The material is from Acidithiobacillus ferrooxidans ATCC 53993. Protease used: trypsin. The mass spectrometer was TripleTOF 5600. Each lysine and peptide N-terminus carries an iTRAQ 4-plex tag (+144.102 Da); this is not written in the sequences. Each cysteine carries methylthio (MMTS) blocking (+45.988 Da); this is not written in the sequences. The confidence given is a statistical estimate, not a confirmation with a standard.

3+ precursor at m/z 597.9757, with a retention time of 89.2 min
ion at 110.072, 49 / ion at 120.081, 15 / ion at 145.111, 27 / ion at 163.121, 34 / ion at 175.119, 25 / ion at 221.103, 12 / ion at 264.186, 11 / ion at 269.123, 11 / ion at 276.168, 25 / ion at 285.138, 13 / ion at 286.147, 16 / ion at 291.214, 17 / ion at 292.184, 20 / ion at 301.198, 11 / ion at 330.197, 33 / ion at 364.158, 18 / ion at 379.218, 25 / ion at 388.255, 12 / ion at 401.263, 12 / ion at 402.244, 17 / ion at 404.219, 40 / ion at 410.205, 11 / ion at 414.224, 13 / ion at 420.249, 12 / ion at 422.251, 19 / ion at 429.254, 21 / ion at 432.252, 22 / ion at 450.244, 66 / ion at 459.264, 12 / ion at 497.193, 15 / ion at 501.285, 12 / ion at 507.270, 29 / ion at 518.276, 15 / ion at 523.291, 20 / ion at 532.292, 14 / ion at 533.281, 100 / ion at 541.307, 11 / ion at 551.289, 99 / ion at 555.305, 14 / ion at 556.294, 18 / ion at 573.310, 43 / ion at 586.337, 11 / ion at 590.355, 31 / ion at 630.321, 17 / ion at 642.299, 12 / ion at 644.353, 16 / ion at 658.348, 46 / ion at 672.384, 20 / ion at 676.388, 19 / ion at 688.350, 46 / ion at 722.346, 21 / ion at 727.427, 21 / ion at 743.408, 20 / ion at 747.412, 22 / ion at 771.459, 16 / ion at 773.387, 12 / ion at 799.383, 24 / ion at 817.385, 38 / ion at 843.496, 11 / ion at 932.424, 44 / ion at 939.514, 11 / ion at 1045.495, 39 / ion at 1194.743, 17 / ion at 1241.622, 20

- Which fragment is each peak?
  y1 +R (175.119); y3 +TQ (404.219); y5 +HF (688.350); y6 +E (817.385); y7 +D (932.424); y8 +L (1045.495); b3 +FSA (450.244); b4 +T (551.289); b6 +PV (747.412); b10 (1241.622); y2-NH3 (286.147); y6-H2O (799.383); b4-H2O (533.281); b5-H2O (630.321); a1 (264.186); a3 (422.251); immonium H (110.072); immonium F (120.081)

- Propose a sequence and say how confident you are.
  FSATPVLDEHFTQR - very high

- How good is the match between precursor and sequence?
  The mass error is -1.1 ppm, as the calculated m/z is 597.9764.

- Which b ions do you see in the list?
  b3, b4, b6 and b10.

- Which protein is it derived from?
  Uncharacterized protein (DN052_12380, A0A2W1KEW2), residues 135 to 148.

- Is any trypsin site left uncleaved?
  Missed sites: 0.